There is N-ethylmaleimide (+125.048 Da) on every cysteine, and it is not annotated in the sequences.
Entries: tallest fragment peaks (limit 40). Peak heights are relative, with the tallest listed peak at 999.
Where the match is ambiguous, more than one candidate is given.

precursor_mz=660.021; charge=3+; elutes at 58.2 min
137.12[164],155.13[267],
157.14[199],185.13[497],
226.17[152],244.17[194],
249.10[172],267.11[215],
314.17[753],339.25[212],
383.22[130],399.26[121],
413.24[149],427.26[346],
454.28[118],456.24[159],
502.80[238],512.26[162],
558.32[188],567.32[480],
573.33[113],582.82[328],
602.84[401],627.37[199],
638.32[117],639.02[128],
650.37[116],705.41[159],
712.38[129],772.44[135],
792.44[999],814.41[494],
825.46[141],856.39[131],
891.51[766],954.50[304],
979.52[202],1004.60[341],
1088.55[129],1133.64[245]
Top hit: KPM[Oxidation]VVQDPIQ[Deamidated]LNHNVTK
Confidence: good
Modified residues: oxidation on M3 and deamidation on Q10 | Molecular formula: C86H144N24O27S | Calculated monoisotopic mass: 1977.0353 Da | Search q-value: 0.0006 | From protein: Terminal uridylyltransferase Tailor (Tailor, Q9VI58) | Protein positions: 510-526 | Taxon: Drosophila melanogaster | Observed mass: 1977.041 Da
Annotated peaks: y6+ (712.38), y7+ (825.46), y8+ (954.50), y10++ (582.82), b7+ (814.41), b8++ (456.24)

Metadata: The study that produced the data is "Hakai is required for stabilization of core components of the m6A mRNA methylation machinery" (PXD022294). The sample was taken from Drosophila melanogaster. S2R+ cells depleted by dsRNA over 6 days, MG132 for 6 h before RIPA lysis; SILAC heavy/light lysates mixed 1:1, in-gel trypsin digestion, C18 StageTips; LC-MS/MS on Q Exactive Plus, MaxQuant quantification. Experimental condition: strain: S2R+; material: cells; silac mix: Hakai knockdown (heavy) vs lacZ control knockdown (light), forward. Protease for the digest: trypsin. The spectra come from Q Exactive Plus, and fragmentation was by HCD.